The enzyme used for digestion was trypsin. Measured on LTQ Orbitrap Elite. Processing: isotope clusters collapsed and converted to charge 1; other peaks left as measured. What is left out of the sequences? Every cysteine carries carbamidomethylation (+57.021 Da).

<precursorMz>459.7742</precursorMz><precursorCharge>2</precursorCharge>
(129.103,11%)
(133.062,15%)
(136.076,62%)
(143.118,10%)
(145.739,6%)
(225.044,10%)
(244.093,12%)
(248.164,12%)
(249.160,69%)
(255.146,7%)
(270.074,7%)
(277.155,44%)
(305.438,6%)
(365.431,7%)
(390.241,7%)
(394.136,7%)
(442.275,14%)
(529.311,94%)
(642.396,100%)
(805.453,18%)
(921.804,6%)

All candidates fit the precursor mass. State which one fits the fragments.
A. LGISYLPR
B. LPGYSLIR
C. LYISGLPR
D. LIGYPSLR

Option C, LYISGLPR.

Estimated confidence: secure
Fragment matches: 642.40 y6, 529.31 y5, 249.16 a2, 136.08 imm Y, 277.16 b2, 805.45 y7, 442.28 y4, 255.15 y2-NH3, 390.24 b3